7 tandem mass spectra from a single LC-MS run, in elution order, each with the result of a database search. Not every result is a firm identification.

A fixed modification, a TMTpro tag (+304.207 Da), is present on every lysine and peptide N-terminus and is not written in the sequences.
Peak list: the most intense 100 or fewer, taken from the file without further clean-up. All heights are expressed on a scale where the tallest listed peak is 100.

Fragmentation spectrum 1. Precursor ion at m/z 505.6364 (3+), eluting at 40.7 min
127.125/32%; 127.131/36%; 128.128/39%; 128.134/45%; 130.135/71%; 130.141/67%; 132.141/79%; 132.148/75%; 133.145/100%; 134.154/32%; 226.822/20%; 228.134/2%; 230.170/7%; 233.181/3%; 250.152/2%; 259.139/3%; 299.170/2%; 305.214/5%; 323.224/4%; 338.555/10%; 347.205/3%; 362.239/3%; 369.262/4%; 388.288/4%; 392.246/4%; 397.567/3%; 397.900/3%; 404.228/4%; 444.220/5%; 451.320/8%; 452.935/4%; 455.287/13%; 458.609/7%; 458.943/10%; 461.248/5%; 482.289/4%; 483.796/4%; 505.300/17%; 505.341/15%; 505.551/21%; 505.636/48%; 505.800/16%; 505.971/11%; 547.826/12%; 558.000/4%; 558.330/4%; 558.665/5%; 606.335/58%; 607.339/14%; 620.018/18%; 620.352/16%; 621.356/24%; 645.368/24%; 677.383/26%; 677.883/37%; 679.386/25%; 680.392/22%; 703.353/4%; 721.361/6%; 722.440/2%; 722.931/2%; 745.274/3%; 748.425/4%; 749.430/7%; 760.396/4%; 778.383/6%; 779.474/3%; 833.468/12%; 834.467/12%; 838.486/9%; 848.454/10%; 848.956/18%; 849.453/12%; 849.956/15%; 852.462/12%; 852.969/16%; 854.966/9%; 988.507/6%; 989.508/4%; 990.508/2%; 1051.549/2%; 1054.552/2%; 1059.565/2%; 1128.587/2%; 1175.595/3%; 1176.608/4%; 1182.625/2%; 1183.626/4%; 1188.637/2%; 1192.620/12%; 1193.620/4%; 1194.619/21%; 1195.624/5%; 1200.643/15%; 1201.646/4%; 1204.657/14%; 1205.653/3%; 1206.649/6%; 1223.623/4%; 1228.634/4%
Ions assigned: 606.335 y5, 721.361 y6, 778.383 y7, 369.262 b1++, 455.287 b3++, 483.796 b4++, 547.826 b5++, 621.356 b6++, 404.228 y3-NH3, 505.636 prec+++, 305.214 tag ion, 127.125 reporter, 127.131 reporter, 128.128 reporter, 128.134 reporter, 130.135 reporter, 130.141 reporter, 132.141 reporter, 132.148 reporter, 133.145 reporter, 134.154 reporter, 505.971 prec+++ isotope, 607.339 y5 isotope
Interpretation: KGN(deam)GQFVR
Match probability: 99%
PTMs: deamidation on N3
Calculated monoisotopic mass: 1513.8862 Da
Cleavages seen: 6 of 7

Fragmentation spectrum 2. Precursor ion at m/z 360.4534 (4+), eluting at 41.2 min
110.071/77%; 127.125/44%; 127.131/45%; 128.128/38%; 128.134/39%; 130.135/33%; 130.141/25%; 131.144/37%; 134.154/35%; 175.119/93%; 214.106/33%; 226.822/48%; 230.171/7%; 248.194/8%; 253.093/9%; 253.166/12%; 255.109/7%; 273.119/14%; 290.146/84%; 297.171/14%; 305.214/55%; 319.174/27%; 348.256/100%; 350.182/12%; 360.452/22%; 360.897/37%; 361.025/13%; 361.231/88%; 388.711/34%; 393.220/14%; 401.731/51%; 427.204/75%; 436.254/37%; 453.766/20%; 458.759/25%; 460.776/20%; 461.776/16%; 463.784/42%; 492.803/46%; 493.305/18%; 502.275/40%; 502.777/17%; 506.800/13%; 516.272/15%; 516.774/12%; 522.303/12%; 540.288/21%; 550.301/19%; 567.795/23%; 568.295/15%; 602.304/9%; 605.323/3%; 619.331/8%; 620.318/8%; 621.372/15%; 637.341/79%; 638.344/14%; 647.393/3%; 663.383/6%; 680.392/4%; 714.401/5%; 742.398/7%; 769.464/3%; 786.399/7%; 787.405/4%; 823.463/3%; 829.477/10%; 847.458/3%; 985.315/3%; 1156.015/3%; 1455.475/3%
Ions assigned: no ion series assigned
Interpretation: unidentified

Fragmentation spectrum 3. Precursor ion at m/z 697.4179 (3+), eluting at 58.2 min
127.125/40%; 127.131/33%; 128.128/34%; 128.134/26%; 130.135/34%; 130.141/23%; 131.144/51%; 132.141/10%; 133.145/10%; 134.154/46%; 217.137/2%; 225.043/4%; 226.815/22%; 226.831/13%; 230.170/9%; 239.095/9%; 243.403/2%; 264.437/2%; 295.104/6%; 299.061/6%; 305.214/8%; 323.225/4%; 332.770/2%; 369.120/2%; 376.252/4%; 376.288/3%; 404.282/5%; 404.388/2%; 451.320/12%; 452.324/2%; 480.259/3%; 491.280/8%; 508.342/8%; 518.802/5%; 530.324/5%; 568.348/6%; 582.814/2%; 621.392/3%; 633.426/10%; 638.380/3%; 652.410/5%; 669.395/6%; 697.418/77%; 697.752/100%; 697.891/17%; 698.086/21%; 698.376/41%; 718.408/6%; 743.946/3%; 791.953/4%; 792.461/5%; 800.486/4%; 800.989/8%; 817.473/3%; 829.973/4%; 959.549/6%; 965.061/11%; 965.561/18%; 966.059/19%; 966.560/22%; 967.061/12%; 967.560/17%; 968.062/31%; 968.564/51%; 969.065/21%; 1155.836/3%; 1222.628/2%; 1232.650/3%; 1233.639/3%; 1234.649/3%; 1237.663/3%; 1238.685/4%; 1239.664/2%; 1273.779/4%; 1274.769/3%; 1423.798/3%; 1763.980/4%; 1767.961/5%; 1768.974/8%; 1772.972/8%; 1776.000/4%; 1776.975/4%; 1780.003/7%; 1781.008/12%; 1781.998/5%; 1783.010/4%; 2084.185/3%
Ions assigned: 451.320 y1, 508.342 y2, 1273.779 y6, 743.946 y8++, 800.486 y9++, 376.252 b1, 491.280 b2, 718.408 b4, 817.473 b5, 791.953 b9++, 530.324 y4-H2O++, 697.418 prec+++, 305.214 tag ion, 127.125 reporter, 127.131 reporter, 128.128 reporter, 128.134 reporter, 130.135 reporter, 130.141 reporter, 131.144 reporter, 132.141 reporter, 133.145 reporter, 134.154 reporter, 452.324 y1 isotope, 697.752 prec+++ isotope, 698.086 prec+++ 2nd isotope, 792.461 b9++ isotope, 800.989 y9++ isotope
Interpretation: ADLNVPVKDGK with a sodium ion in place of a proton (+21.982 Da) (unlocalised)
Match probability: 40%

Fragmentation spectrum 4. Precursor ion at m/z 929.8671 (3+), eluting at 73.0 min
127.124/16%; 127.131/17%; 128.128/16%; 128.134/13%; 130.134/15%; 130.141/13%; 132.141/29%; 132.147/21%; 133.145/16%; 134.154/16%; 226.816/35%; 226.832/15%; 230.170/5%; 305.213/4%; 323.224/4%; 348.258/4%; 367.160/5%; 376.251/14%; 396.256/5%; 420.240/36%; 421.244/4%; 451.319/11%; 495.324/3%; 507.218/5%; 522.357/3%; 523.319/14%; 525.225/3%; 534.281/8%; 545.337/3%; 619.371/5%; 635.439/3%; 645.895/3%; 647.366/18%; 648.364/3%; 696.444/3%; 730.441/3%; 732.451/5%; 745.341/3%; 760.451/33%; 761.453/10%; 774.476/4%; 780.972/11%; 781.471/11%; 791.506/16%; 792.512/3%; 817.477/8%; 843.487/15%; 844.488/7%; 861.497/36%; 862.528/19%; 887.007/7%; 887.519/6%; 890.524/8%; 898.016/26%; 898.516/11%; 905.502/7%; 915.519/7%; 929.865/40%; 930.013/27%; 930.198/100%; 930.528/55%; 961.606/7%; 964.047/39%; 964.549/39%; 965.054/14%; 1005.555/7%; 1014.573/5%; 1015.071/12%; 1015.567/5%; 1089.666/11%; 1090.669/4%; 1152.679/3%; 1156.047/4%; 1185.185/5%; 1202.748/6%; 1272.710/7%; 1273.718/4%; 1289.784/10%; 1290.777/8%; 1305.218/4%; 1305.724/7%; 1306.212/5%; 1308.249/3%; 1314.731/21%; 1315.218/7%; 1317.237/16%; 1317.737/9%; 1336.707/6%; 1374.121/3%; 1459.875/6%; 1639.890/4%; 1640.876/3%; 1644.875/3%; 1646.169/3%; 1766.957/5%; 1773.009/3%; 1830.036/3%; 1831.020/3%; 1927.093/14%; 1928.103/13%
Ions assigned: 791.506 y4, 396.256 y4++, 862.528 y5, 961.606 y6, 1089.666 y7, 545.337 y7++, 1202.748 y8, 1289.784 y9, 1459.875 y11, 730.441 y11++, 780.972 y12++, 1773.009 y14, 887.007 y14++, 1830.036 y15, 915.519 y15++, 1927.093 y16, 964.047 y16++, 1014.573 y17++, 420.240 b1, 534.281 b2, 647.366 b3, 760.451 b4, 861.497 b5, 774.476 y4-NH3, 1005.555 y17-H2O++, 843.487 b5-H2O, 619.371 a3, 732.451 a4, 929.865 prec+++, 367.160 int. PGPD, 525.225 int. PGPDTG, 305.213 tag ion, 127.124 reporter, 127.131 reporter, 128.128 reporter, 128.134 reporter, 130.134 reporter, 130.141 reporter, 132.141 reporter, 132.147 reporter, 133.145 reporter, 134.154 reporter, 421.244 b1 isotope, 648.364 b3 isotope, 761.453 b4 isotope, 781.471 y12++ isotope, 792.512 y4 isotope, 844.488 b5-H2O isotope, 930.198 prec+++ isotope, 930.528 prec+++ 2nd isotope, 964.549 y16++ isotope, 965.054 y16++ 2nd isotope, 1090.669 y7 isotope, 1290.777 y9 isotope, 1928.103 y16 isotope
Interpretation: N(deam)NLLTPGPDTGISLQVAPSKR
Match probability: 95%
PTMs: deamidation on N1
Calculated monoisotopic mass: 2786.5787 Da
Cleavages seen: 15 of 20

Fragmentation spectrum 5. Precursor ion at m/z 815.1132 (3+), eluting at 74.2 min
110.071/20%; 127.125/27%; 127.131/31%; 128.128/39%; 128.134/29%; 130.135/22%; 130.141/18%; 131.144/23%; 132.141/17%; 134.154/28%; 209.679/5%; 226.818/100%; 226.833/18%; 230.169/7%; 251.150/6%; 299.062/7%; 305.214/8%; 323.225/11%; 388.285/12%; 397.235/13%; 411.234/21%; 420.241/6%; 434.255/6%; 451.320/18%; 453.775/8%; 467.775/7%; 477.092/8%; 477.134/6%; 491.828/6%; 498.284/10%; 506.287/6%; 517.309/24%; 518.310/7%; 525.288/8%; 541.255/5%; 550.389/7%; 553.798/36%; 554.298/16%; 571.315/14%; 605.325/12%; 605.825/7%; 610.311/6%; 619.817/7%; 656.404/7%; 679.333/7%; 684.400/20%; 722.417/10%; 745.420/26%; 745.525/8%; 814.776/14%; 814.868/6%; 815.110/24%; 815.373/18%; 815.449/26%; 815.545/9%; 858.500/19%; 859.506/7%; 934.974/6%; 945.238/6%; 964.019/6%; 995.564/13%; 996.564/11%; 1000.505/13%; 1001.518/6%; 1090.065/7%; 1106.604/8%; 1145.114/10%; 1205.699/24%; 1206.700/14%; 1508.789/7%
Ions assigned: 517.309 y5, 745.420 y7, 858.500 y8, 995.564 y9, 498.284 y9++, 1205.699 y11, 1508.789 y14, 434.255 b1, 571.315 b2, 684.400 b3, 411.234 b4++, 467.775 b5++, 525.288 b6++, 553.798 b7++, 610.311 b8-H2O++, 656.404 a3, 814.776 prec+++, 251.150 int. HI, 110.071 immonium H, 305.214 tag ion, 127.125 reporter, 127.131 reporter, 128.128 reporter, 128.134 reporter, 130.135 reporter, 130.141 reporter, 131.144 reporter, 132.141 reporter, 134.154 reporter, 518.310 y5 isotope, 554.298 b7++ isotope, 815.110 prec+++ isotope, 815.449 prec+++ 2nd isotope, 859.506 y8 isotope, 996.564 y9 isotope, 1206.700 y11 isotope
Interpretation: EHIHIDGMPLHIIDTAGLR as its M+1 isotope
Match probability: 99%
PTMs: only the fixed ones
Calculated monoisotopic mass: 2441.3174 Da
Cleavages seen: 12 of 18

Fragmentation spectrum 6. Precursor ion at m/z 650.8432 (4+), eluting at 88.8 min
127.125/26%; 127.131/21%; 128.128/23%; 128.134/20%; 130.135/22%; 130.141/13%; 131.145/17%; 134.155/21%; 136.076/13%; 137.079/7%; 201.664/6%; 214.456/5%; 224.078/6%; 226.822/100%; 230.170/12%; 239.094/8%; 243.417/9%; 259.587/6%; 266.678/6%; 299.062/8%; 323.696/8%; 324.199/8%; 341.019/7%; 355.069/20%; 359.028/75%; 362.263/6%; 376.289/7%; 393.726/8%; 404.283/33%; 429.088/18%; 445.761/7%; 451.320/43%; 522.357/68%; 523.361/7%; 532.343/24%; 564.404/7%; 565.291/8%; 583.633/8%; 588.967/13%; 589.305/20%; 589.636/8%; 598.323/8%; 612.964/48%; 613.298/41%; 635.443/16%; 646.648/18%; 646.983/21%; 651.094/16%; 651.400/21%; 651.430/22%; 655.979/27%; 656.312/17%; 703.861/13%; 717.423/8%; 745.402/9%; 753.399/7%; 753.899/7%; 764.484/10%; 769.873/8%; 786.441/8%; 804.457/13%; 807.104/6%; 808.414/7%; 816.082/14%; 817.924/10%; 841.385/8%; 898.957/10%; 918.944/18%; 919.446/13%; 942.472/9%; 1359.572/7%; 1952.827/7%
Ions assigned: 451.320 y1, 522.357 y2, 635.443 y3, 764.484 y4, 703.861 y10++, 753.399 y11++, 898.957 y13++, 942.472 y14++, 404.283 b1, 532.343 b2, 717.423 b4, 804.457 b5, 808.414 y12-H2O++, 786.441 b5-H2O, 376.289 a1, 136.076 immonium Y, 127.125 reporter, 127.131 reporter, 128.128 reporter, 128.134 reporter, 130.135 reporter, 130.141 reporter, 131.145 reporter, 134.155 reporter, 523.361 y2 isotope, 753.899 y11++ isotope
Interpretation: VQNASYQVAAYLADEIAK plus a calcium ion in place of two protons (+37.947 Da), site not determined
Match probability: 90%

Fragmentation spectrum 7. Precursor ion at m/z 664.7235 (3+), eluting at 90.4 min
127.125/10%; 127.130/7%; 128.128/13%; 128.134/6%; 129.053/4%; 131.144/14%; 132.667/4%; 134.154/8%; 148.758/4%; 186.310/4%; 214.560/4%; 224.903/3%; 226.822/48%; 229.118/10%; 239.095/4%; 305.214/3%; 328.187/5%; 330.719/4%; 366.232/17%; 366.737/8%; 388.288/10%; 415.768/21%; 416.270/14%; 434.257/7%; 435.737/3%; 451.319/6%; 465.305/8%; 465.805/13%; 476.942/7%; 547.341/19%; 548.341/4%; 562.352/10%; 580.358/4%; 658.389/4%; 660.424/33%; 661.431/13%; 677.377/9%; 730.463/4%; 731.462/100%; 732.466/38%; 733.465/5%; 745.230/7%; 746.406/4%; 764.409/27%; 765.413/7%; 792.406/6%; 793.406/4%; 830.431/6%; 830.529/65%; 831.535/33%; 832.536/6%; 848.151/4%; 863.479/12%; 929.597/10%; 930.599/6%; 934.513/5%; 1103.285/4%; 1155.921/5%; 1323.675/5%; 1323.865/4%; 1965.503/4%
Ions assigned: 451.319 y1, 580.358 y2, 677.377 y3, 764.409 y4, 863.479 y5, 934.513 y6, 434.257 b1, 547.341 b2, 660.424 b3, 731.462 b4, 830.529 b5, 929.597 b6, 562.352 y2-H2O, 746.406 y4-H2O, 229.118 int. VE, 328.187 int. VVE, 305.214 tag ion, 127.125 reporter, 127.130 reporter, 128.128 reporter, 128.134 reporter, 131.144 reporter, 134.154 reporter, 548.341 b2 isotope, 661.431 b3 isotope, 732.466 b4 isotope, 733.465 b4 2nd isotope, 765.413 y4 isotope, 831.535 b5 isotope, 832.536 b5 2nd isotope, 930.599 b6 isotope
Interpretation: EILAVVEAVSN(-nh3)EK
Match probability: 75%

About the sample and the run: Proteolysis: trypsin. The instrument was Orbitrap Fusion Lumos.